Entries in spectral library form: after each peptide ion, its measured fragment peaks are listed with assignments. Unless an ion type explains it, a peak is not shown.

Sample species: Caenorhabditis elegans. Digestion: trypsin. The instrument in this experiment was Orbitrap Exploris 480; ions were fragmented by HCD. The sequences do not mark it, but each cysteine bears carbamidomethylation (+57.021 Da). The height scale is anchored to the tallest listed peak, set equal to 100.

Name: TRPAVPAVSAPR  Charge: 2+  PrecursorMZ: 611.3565
241.129 | 48 <b2-NH3>
255.145 | 16 <y2-NH3>
258.155 | 46 <b2>
440.263 | 10 <b9++>
560.838 | 9 <y11++>
602.848 | 15 <precursor-NH3++>
697.397 | 25 <y7>
792.474 | 9 <b8>
950.549 | 18 <b10>
964.554 | 100 <y10>
P(correct): 0.99

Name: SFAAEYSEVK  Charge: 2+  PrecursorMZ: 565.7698
120.080 | 15 <Imm-F>
129.101 | 4 <y1-H2O>
130.085 | 3 <y1-NH3>
136.075 | 3 <Imm-Y>
143.081 | 4 <internal AA>
147.112 | 5 <y1>
191.117 | 3 <internal FA-CO>
201.086 | 2 <internal AE>
207.112 | 100 <a2>
217.081 | 1 <internal SE>
219.111 | 2 <internal FA>
228.169 | 1 <y2-H2O>
235.106 | 37 <b2>
246.180 | 9 <y2>
272.124 | 3 <internal AAE>
288.131 | 1 <b3-H2O>
306.143 | 13 <b3>
357.212 | 2 <y3-H2O>
359.166 | 1 <b4-H2O>
362.131 | 2 <internal EYS-H2O>
364.149 | 2 <internal AEY>
375.221 | 2 <y3>
377.180 | 2 <b4>
380.145 | 1 <internal EYS>
435.184 | 1 <internal AAEY>
462.253 | 7 <y4>
479.211 | 1 <internal YSEV>
625.317 | 12 <y5>
736.345 | 2 <y6-H2O>
754.358 | 15 <y6>
807.389 | 1 <y7-H2O>
825.395 | 26 <y7>
878.424 | 2 <y8-H2O>
896.431 | 46 <y8>
P(correct): 0.99

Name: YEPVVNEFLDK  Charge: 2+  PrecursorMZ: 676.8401
120.080 | 26 <Imm-F>
129.102 | 52 <y1-H2O>
136.075 | 85 <Imm-Y>
147.112 | 14 <y1>
265.116 | 59 <a2>
293.112 | 35 <b2>
296.195 | 13 <internal PVV>
522.282 | 13 <y4>
530.784 | 100 <y9++>
651.325 | 10 <y5>
686.349 | 13 <internal PVVNEF>
765.379 | 24 <y6>
864.439 | 78 <y7>
963.510 | 24 <y8>
1060.566 | 86 <y9>
P(correct): 0.99